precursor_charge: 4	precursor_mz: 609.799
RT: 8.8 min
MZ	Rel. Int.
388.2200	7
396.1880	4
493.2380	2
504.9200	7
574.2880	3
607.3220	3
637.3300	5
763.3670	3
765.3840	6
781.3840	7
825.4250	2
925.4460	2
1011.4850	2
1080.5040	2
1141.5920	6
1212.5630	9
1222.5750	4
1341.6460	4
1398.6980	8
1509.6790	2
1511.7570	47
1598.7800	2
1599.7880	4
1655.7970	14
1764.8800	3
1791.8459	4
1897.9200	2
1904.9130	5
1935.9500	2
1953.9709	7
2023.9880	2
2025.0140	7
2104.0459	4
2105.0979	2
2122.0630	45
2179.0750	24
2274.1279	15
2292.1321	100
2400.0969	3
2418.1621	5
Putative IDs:
#1 GSP[+15.9949]GPAGP[+15.9949]KGSP[+15.9949]GEAGRP[+15.9949]GEAGLP[+15.9949]GAK (confidence 30%)
Measured neutral mass: 2435.167 Da
Annotation: 388.2200 (y(4)) | 1141.5920 (y(12)) | 1398.6980 (y(15)) | 1511.7570 (y(16)) | 1598.7800 (y(17)) | 1655.7970 (y(18)) | 1953.9709 (y(21)) | 2025.0140 (y(22)) | 2122.0630 (y(23)) | 2179.0750 (y(24)) | 2292.1321 (y(25)) | 781.3840 (b(9)) | 925.4460 (b(11)) | 1935.9500 (y(21)-H2O) | 2104.0459 (y(23)-H2O) | 2274.1279 (y(25)-H2O) | 763.3670 (b(9)-H2O) | 396.1880 (int P[+15.9949]GPAG)

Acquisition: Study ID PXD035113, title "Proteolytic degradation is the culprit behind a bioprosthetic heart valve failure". This sample is of Homo sapiens origin. Protease used: trypsin. Acquisition was done on maXis.